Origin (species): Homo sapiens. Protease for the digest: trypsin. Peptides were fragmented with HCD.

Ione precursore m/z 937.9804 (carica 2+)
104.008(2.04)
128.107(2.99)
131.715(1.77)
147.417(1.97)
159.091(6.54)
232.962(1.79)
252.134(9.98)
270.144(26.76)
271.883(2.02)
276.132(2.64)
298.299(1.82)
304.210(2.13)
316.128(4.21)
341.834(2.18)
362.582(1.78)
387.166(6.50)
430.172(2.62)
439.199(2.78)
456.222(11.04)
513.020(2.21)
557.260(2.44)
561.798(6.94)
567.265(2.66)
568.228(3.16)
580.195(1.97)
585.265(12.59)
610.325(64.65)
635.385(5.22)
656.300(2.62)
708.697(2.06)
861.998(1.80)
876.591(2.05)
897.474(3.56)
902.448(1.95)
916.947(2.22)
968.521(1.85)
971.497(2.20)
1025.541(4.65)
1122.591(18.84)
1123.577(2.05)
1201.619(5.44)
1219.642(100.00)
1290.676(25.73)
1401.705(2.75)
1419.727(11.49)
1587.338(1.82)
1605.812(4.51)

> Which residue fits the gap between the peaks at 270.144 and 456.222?
A gap of 186.078 fits tryptophan (W), residue mass 186.079.

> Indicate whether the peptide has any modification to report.
Yes; acetylation on the N-terminus.

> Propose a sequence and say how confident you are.
[+42.0106]-LNWEAPPGAFDSFLLR 99%

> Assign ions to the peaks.
635.385,y5
897.474,y7
968.521,y8
1025.541,y9
1122.591,y10
561.798,y10^2
1219.642,y11
610.325,y11^2
1290.676,y12
1419.727,y13
1605.812,y14
270.144,b2
456.222,b3
585.265,b4
656.300,b5
1401.705,y13-H2O
252.134,b2-H2O
439.199,b3-NH3
128.107,a1
276.132,internal GAF
316.128,internal WE
387.166,internal WEA
430.172,internal NWE
159.091,immonium W

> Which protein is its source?
Putative tenascin-XA (TNXA, Q16473), residues 161 to 176; the same sequence is also encoded elsewhere (other genes: 1).

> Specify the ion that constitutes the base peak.
m/z 1219.642 corresponds to y11, i.e. the last 11 residues (PPGAFDSFLLR), charge 1+.

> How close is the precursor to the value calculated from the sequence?
We calculate m/z 937.9754, so the error is +5.3 ppm.